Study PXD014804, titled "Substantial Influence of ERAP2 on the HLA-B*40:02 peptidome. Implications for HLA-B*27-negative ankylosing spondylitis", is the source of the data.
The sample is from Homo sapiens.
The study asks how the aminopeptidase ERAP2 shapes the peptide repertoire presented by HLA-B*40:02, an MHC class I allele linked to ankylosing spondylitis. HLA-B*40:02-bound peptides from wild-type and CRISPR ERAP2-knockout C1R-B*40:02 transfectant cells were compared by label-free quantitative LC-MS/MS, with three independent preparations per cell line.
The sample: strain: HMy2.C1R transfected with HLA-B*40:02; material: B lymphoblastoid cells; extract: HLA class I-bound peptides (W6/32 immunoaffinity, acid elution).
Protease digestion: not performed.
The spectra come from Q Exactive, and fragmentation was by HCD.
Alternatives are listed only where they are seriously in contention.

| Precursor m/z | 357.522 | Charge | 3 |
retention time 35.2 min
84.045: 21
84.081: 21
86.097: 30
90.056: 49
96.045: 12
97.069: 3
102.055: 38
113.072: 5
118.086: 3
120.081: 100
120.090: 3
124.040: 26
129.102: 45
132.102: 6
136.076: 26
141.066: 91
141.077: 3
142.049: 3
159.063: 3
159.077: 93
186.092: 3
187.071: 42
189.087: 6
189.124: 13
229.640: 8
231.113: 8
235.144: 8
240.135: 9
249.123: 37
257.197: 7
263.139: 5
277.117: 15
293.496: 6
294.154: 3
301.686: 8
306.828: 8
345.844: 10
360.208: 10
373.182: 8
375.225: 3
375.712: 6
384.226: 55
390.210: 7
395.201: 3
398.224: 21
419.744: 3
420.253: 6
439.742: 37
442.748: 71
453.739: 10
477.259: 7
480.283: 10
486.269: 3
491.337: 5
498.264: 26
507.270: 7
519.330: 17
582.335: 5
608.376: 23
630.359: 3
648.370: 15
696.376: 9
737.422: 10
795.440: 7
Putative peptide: GEFEKKYVA
Confidence in the match: 0.99
PTMs: none; Bond coverage: 7 of 8; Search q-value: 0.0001; Observed mass: 1069.544 Da; Order not fixed by the main ion series: K6-Y7
Fragment ions: 90.056 y1 | 189.124 y2 | 480.283 y4 | 608.376 y5 | 737.422 y6 | 442.748 y7^2 | 507.270 y8^2 | 187.071 b2 | 360.208 y6-H2O^2 | 498.264 y8-H2O^2 | 159.077 a2 | 235.144 int(YV-CO) | 249.123 int(EF-CO) | 257.197 int(KK) | 263.139 int(YV) | 277.117 int(EF) | 519.330 int(KKYV) | 84.045 E-H2O immonium | 84.081 K-NH3 immonium | 102.055 E immonium | 120.081 F immonium | 136.076 Y immonium